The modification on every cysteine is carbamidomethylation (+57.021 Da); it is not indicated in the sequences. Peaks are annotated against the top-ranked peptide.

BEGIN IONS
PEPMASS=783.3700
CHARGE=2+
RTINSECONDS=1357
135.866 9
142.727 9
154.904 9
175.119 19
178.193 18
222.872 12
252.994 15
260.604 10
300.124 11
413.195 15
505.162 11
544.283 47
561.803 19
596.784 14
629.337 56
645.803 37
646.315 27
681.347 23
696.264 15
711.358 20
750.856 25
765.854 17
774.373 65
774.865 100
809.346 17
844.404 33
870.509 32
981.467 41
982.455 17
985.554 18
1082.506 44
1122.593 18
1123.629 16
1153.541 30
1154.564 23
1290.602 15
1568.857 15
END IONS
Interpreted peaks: 175.12 y1, 413.20 b3, 544.28 y5, 645.80 y11²⁺, 681.35 y6, 774.37 precursor-H2O²⁺, 774.87 precursor-NH3²⁺, 844.40 y7, 981.47 y8, 1082.51 y9, 1153.54 y10, 1290.60 y11
Candidate: QFHATHYHPSNAR [0.99]
Molecular formula: C69H96N24O19
Theoretical neutral mass: 1564.7284 Da
Precursor error: -1.9 ppm
Cleavages seen: 8 of 12
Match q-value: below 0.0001
Species: Homo sapiens
Neutral mass: 1564.725 Da
Stretches of unproven order: Q1-F2, P9-A12

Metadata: Derived from Homo sapiens. Experimental condition: material: retinal pigment epithelium, organelle-enriched fraction; clinical group: early AMD (Minnesota Grading System stage 2). Protein digestion was performed with trypsin. Instrument = Orbitrap Fusion Lumos.